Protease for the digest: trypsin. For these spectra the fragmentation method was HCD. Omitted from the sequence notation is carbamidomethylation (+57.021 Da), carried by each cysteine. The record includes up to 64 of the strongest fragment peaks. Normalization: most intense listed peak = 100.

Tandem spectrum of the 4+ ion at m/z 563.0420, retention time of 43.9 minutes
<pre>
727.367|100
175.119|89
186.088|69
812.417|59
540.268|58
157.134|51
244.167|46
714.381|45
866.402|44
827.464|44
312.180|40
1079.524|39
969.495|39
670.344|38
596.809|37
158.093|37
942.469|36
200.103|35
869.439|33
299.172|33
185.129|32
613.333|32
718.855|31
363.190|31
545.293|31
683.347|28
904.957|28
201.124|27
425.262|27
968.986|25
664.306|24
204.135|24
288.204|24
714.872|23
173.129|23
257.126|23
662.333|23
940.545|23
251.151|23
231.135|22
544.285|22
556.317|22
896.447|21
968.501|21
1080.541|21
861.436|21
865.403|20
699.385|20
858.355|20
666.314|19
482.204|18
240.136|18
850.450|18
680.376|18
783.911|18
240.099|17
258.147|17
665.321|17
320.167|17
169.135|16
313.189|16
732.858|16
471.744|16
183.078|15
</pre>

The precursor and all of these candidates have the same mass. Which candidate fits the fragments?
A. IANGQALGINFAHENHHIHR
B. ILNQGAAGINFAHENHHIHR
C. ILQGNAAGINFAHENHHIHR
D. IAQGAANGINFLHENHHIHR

(D)

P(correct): 0.99
Peak identities:
727.367	y11++
175.119	y1+
186.088	int(QG)
812.417	y13++
540.268	y8++
157.134	a2+
312.180	y2+
1079.524	y8+
969.495	b18++
670.344	y10++
596.809	y9++
158.093	y1-NH3+
942.469	y7+
200.103	int(AQ)
869.439	y14++
185.129	b2+
545.293	y4-NH3+
683.347	b8+
904.957	y15++
425.262	y3+
968.986	y17++
257.126	int(AQG)
251.151	int(LH)
896.447	y15-NH3++
699.385	y5+
666.314	b8-NH3+
783.911	y12++
313.189	b3+
471.744	y7++